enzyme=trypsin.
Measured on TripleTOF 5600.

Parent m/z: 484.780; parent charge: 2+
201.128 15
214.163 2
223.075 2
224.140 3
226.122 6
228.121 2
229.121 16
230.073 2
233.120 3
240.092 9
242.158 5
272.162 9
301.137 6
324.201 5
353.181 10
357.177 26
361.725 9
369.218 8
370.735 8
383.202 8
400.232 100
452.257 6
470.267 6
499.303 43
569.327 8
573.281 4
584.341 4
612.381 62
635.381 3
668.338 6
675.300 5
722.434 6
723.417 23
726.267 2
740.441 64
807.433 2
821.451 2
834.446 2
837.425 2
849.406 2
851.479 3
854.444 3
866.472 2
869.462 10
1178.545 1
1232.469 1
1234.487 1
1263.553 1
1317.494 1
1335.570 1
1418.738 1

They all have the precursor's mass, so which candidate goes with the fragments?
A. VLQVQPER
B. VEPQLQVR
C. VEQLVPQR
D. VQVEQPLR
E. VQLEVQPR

C - VEQLVPQR. Matched b and y ion counts: 0 for A, 2 for B, 8 for C, 0 for D and 4 for E.

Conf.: 99%
Matched peaks: 229.121 b2+, 357.177 b3+, 383.202 y3-NH3+, 400.232 y3+, 452.257 b4-H2O+, 470.267 b4+, 499.303 y4+, 569.327 b5+, 612.381 y5+, 723.417 y6-NH3+, 740.441 y6+, 851.479 y7-H2O+